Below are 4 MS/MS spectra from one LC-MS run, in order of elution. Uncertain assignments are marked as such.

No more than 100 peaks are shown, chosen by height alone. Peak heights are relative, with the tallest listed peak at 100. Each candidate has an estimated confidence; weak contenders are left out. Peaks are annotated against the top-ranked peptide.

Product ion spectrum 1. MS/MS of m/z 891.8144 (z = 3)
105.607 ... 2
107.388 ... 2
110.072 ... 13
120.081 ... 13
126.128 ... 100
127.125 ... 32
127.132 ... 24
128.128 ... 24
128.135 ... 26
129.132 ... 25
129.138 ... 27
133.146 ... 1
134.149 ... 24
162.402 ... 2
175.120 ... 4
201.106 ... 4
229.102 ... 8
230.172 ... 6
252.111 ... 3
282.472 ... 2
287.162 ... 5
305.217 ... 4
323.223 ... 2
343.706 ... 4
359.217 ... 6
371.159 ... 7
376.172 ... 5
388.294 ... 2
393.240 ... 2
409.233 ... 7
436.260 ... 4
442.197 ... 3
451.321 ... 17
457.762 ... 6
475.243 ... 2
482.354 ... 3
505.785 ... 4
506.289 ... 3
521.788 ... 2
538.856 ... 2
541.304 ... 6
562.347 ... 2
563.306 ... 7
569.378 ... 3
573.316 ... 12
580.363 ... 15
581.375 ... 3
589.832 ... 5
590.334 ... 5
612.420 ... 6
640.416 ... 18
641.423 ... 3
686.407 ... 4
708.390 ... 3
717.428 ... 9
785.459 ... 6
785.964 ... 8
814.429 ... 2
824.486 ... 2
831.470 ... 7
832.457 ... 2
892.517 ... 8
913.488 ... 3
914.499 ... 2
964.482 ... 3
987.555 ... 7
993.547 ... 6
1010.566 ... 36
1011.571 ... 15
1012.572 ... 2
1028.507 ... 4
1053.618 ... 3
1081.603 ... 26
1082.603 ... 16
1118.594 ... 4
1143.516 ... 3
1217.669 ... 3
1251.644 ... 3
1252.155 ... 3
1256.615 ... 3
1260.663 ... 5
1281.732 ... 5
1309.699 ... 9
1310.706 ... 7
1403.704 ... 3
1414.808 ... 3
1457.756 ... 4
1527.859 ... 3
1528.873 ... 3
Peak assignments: -
Hits: unassigned

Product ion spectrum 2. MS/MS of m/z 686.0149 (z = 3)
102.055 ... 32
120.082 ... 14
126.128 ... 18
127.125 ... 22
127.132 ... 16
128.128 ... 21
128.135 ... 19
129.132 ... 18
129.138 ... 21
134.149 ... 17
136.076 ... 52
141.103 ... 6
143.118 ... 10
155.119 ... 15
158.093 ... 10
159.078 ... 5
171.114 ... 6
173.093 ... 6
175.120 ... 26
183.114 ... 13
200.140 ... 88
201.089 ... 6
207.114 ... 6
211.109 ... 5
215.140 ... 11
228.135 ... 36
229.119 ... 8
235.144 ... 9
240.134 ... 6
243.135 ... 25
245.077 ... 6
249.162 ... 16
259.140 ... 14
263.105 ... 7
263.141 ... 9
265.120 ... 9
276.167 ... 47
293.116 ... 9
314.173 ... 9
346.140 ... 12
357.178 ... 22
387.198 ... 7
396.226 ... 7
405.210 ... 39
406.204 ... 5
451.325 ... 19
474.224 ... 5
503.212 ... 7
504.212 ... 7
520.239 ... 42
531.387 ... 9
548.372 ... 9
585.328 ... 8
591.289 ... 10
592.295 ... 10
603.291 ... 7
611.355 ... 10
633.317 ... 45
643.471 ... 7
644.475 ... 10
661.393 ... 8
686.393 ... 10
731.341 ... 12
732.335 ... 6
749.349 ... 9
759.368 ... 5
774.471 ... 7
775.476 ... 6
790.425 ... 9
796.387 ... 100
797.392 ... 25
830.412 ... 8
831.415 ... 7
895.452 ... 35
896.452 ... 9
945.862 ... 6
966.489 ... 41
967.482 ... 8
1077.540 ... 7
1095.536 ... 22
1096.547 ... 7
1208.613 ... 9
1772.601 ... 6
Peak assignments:
m/z 102.055: imm. E
m/z 136.076: imm. Y
m/z 143.118: internal AV-CO
m/z 158.093: y1-NH3
m/z 159.078: internal AS
m/z 171.114: internal AV
m/z 173.093: internal EA-CO
m/z 175.120: y1
m/z 200.140: a2
m/z 201.089: internal EA
m/z 211.109: b2-NH3
m/z 215.140: internal IE-CO
m/z 228.135: b2
m/z 229.119: internal ID
m/z 235.144: internal VY-CO
m/z 243.135: internal IE
m/z 245.077: internal DE
m/z 259.140: y2-NH3
m/z 263.141: internal VY
m/z 265.120: internal EY-CO
m/z 276.167: y2
m/z 293.116: internal EY
m/z 314.173: internal LEA
m/z 357.178: b3
m/z 387.198: y3-H2O
m/z 405.210: y3
m/z 503.212: b4-NH3
m/z 520.239: b4
m/z 591.289: b5
m/z 633.317: y5
m/z 731.341: b7-H2O
m/z 749.349: b7
m/z 796.387: y6
m/z 797.392: y6 isotope
m/z 830.412: b8-H2O
m/z 831.415: b8-H2O isotope
m/z 895.452: y7
m/z 896.452: y7 isotope
m/z 966.489: y8
m/z 1077.540: y9-H2O
m/z 1095.536: y9
m/z 1096.547: y9 isotope
m/z 1208.613: y10
Hits:
* NIEYAASVLEAVYIDETR (0.99)
Modifications: none
Residues the ladder does not order: N1-I2, A6-S7, I14-D15

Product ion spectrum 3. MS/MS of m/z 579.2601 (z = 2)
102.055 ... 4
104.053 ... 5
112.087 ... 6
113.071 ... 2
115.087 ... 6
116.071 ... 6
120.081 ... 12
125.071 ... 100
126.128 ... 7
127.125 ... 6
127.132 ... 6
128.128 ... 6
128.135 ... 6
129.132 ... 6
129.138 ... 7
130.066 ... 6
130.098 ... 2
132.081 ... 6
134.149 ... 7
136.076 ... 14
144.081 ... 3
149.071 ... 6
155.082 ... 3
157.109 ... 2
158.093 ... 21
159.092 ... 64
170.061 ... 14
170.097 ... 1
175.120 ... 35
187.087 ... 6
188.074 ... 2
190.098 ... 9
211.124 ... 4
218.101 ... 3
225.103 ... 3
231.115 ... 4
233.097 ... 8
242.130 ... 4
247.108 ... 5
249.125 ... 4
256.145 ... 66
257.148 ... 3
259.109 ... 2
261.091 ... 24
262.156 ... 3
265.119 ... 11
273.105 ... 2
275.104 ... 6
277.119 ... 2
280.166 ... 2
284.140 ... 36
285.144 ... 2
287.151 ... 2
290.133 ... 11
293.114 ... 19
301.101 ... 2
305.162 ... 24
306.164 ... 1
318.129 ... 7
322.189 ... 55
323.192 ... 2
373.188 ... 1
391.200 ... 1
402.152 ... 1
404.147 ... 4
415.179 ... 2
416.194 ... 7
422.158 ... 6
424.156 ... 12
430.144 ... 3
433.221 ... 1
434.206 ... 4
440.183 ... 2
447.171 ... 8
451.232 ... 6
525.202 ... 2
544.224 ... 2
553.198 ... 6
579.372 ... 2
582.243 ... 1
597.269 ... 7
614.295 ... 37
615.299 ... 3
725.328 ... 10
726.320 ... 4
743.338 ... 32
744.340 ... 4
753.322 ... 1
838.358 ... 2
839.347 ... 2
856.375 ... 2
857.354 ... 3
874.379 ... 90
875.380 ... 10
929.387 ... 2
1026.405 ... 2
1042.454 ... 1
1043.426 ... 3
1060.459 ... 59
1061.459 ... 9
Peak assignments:
m/z 102.055: imm. E
m/z 104.053: imm. M
m/z 112.087: imm. R-NH3
m/z 120.081: imm. F
m/z 136.076: imm. Y
m/z 157.109: y1-H2O
m/z 158.093: y1-NH3
m/z 159.092: imm. W
m/z 175.120: y1
m/z 233.097: internal ME-CO
m/z 249.125: internal EF-CO
m/z 256.145: a2
m/z 257.148: a2 isotope
m/z 259.109: internal EF-H2O
m/z 261.091: internal ME
m/z 265.119: internal EY-CO
m/z 275.104: internal EY-H2O
m/z 277.119: internal EF
m/z 284.140: b2
m/z 285.144: b2 isotope
m/z 290.133: internal WM-CO
m/z 293.114: internal EY
m/z 305.162: y2-NH3
m/z 306.164: y2-NH3 isotope
m/z 318.129: internal WM
m/z 322.189: y2
m/z 323.192: y2 isotope
m/z 404.147: internal EYE-H2O
m/z 415.179: b3
m/z 422.158: internal EYE
m/z 424.156: internal MEY
m/z 433.221: y3-H2O
m/z 434.206: y3-NH3
m/z 440.183: internal YEF
m/z 447.171: internal WME
m/z 451.232: y3
m/z 544.224: b4
m/z 553.198: internal MEYE
m/z 597.269: y4-NH3
m/z 614.295: y4
m/z 615.299: y4 isotope
m/z 725.328: y5-H2O
m/z 743.338: y5
m/z 744.340: y5 isotope
m/z 856.375: y6-H2O
m/z 857.354: y6-NH3
m/z 874.379: y6
m/z 875.380: y6 isotope
m/z 1042.454: y7-H2O
m/z 1043.426: y7-NH3
m/z 1060.459: y7
m/z 1061.459: y7 isotope
Hits:
* PWMEYEFR (0.99)
Modifications: none
Residues the ladder does not order: none

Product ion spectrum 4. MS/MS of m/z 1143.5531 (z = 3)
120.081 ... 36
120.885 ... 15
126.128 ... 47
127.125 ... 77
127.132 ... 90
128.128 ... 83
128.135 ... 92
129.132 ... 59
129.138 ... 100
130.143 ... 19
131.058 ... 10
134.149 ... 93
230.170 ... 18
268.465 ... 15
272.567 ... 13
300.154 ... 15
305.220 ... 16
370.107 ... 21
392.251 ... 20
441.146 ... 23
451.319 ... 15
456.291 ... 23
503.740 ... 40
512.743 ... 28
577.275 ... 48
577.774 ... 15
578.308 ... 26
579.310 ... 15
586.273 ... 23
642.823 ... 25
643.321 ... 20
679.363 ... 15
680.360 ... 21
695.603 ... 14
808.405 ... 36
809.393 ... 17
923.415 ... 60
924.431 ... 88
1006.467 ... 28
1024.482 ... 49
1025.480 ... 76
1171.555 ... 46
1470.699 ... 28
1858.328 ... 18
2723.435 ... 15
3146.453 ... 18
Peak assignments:
m/z 120.081: imm. F
m/z 503.740: y9-H2O^2
m/z 512.743: y9^2
m/z 577.275: y10-H2O^2
m/z 577.774: y10-H2O^2 isotope
m/z 586.273: y10^2
m/z 924.431: y18^2
m/z 1006.467: y9-H2O
m/z 1024.482: y9
m/z 1025.480: y9 isotope
m/z 1171.555: y10
Hits:
* DLRQLHQM[Oxidation]SPASLSAGTSSSSVFVSQSDAFDR via the M+1 peak (0.45)
* something else (0.55)

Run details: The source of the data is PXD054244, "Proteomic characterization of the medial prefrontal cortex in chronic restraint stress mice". The sample analysed here came from Mus musculus. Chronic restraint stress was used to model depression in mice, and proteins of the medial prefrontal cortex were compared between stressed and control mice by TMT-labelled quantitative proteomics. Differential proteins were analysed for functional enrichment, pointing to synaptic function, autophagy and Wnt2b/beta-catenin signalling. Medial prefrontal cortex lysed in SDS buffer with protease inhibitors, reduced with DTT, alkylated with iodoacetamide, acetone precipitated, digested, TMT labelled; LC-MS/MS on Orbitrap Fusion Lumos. Experimental condition: material: medial prefrontal cortex. Digestion protease: trypsin. Recorded on Orbitrap Fusion Lumos.